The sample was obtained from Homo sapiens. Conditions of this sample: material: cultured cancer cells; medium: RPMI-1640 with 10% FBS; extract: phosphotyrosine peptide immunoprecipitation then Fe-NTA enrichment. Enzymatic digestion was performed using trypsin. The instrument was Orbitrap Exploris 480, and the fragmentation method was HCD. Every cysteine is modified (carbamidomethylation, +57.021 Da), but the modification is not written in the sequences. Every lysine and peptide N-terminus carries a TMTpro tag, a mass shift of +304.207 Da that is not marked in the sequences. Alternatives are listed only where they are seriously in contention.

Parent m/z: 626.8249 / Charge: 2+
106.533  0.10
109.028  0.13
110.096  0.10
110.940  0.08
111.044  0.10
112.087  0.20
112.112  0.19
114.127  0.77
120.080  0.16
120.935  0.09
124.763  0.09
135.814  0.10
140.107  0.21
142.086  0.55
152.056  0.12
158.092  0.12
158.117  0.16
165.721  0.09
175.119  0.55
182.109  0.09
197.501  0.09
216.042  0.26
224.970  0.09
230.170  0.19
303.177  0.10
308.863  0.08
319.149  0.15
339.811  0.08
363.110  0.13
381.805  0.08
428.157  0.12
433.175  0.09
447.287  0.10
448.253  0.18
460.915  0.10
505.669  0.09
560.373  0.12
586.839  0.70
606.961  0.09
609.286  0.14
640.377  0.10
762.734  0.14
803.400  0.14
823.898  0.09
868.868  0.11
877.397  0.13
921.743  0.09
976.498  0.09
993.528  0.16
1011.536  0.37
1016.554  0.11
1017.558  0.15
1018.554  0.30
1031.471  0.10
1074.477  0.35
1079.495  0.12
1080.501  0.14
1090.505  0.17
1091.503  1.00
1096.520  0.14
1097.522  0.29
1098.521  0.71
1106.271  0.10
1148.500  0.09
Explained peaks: 175.12 is y1; 303.18 is y2; 877.40 is y6; 447.29 is b2; 560.37 is b3; 803.40 is b4; 158.09 is y1-17; 112.09 is Imm-R-17; 120.08 is Imm-F; 216.04 is Imm-Y(ph)
Best match: AALY[+79.9663]FQR - 0.90
Modifications: phosphorylation on Y4 | Monoisotopic mass: 1251.6338 Da | Error: +1.2 ppm | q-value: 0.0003 | Protein match: Cell division cycle protein 23 homolog (CDC23, Q9UJX2) | Precursor neutral mass: 1251.635 Da | Order not shown by the fragments: none